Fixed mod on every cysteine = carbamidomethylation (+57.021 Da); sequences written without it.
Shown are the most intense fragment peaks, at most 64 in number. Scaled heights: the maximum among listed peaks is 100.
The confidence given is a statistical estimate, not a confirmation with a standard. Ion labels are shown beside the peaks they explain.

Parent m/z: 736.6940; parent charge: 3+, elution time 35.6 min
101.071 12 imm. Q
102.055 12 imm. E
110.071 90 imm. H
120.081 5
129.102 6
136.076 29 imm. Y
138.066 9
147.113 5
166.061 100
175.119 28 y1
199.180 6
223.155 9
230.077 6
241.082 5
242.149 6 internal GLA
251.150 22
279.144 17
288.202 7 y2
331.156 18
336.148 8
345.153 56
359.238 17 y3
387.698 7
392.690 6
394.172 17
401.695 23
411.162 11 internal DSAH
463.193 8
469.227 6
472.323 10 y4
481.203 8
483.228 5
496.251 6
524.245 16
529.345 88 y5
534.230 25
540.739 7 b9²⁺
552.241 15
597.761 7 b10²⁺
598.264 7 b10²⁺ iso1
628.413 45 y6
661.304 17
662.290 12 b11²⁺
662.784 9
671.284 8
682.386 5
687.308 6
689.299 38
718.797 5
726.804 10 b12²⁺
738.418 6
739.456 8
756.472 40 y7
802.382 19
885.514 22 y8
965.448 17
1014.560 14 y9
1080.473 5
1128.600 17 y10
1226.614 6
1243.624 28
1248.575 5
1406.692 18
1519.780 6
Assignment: [Carbamyl]-HIDSAHVYNNEEQVGLAIR - near certain, 99%
Modifications: carbamylation on the N-terminus
Calculated mass: 2207.0719 Da
Share of listed intensity explained: 44%
Backbone bonds with an ion: 10 of 18
From protein: Aldo-keto reductase family 1 member C2 (AKR1C2, P52895)
Position in protein: 48-66
Species: Homo sapiens
Residues whose order the peaks leave open: H1-N9

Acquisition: Species sampled: Homo sapiens. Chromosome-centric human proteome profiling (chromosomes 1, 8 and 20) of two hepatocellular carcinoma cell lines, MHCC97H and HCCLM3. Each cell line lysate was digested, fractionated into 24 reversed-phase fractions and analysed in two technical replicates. MS/MS fragmentation: HCD.